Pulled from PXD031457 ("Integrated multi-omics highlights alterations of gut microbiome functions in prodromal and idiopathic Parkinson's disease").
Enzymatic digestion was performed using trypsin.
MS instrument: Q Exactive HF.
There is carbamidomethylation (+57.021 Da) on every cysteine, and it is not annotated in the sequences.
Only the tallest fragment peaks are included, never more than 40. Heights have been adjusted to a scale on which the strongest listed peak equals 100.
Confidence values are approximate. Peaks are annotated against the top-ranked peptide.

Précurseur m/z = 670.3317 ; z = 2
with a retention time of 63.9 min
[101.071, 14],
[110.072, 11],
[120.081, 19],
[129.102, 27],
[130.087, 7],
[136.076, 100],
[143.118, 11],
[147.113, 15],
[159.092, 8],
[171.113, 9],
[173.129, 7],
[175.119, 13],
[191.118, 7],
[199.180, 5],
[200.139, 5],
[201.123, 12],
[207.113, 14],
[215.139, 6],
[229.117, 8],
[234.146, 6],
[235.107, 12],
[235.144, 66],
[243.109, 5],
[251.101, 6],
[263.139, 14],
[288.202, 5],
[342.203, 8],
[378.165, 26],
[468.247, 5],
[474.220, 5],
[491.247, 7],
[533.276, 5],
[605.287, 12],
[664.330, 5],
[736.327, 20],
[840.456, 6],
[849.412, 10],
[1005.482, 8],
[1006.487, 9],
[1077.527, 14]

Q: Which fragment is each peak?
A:
mz,ion
147.113,y1
234.146,y2
605.287,y5
736.327,y6
1077.527,y9
263.139,b2
378.165,b3
491.247,b4
849.412,b7
129.102,y1-H2O
130.087,y1-NH3
474.220,y4-NH3
235.144,a2
201.123,internal DL-CO
229.117,internal DL
243.109,internal NQ
342.203,internal DLI
101.071,imm. Q
136.076,imm. Y

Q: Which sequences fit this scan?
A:
* YVDLIMNQESK, 99%

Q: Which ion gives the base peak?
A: At m/z 136.076 the ion is imm. Y, which denotes the immonium ion of tyrosine.

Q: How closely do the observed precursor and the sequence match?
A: The calculated m/z equals 670.3318; accordingly, the error equals -0.1 ppm.

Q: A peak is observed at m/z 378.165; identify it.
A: mz=378.165; ion=b3; description=the first 3 residues (YVD), charge 1+